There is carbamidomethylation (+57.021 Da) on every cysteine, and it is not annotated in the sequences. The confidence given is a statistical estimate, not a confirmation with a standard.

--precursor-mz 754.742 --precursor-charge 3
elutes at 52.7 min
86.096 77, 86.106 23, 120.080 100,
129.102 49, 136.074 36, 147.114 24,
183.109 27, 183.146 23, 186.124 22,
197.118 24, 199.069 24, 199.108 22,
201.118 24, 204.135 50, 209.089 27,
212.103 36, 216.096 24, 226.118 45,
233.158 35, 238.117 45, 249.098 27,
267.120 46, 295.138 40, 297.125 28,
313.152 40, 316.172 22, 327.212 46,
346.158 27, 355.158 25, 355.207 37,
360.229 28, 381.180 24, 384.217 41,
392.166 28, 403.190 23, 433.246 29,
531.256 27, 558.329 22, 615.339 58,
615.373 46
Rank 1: AGLSDSNKPIGSFLFLGPTGVGK
Match confidence: strong
Mods: none; Formula: C103H164N26O31; Monoisotopic mass: 2261.2056 Da; Intensity explained: 37%; Backbone bonds with an ion: 6 of 22; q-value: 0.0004; Source protein: Chaperone protein ClpB (clpB, P71404); Measured neutral mass: 2261.204 Da; Residues whose order the peaks leave open: A1-S6, N7-L16, P18-T19, G20-V21
Annotation:
86.096 immonium L/I
120.080 immonium F
129.102 y1-H2O
147.114 y1
186.124 y2-H2O
204.135 y2
313.152 internal-GPTG
360.229 y4
403.190 internal-LSDS
531.256 b6
558.329 y6
615.339 y7

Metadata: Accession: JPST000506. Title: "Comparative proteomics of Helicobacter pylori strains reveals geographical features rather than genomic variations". Enzyme: trypsin.